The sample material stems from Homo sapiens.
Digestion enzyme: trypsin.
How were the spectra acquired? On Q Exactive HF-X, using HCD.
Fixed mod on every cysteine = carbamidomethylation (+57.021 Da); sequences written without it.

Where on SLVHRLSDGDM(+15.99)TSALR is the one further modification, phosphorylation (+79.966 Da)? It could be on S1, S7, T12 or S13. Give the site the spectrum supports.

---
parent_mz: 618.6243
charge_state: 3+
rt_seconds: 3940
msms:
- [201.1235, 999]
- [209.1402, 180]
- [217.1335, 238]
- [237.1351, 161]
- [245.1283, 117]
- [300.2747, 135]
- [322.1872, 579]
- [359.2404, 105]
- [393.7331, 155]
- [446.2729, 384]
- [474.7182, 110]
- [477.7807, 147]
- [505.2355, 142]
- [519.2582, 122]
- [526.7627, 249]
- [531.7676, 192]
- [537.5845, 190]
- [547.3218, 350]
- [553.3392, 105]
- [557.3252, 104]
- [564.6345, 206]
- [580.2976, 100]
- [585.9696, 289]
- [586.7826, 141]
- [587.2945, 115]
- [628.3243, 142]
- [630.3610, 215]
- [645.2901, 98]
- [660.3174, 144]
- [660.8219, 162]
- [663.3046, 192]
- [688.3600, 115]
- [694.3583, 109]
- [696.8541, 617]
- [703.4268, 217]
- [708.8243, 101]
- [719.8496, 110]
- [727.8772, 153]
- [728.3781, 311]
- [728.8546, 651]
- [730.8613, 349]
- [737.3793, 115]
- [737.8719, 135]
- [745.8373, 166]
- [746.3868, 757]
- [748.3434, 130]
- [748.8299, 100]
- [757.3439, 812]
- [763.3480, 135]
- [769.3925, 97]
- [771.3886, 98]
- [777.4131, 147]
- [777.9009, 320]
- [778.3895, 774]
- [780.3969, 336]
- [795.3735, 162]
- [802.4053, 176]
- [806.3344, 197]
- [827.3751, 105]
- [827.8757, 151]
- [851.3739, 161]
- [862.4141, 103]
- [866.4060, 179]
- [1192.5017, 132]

The site turns out to be S7: SLVHRLS(+79.97)DGDM(+15.99)TSALR. The fragment evidence, y5 at 547.3218, y6 at 694.3583 and y8 at 866.4060, agrees with S7 but not with T12. Checked against b2 at 201.1235 and y14(2+) at 827.3751: S7 fits, no fit for S1. S7 accounts for y4 at 446.2729, y5 at 547.3218 and y8 at 866.4060, which S13 cannot do.

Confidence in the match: confident, 99%
Peaks accounted for:
201.1235  b2
359.2404  y3
446.2729  y4
531.7676  b10-H3PO4(2+)
547.3218  y5
585.9696  precursor-H3PO4(3+)
630.3610  y6-CH4SO
660.3174  y12-H3PO4(2+)
660.8219  y12-H3PO4(2+) iso1
694.3583  y6
728.8546  y13-H3PO4(2+)
778.3895  y14-H3PO4(2+)
795.3735  y14-CH4SO(2+)
802.4053  y8-CH4SO
827.3751  y14(2+)
827.8757  y14(2+) iso1
866.4060  y8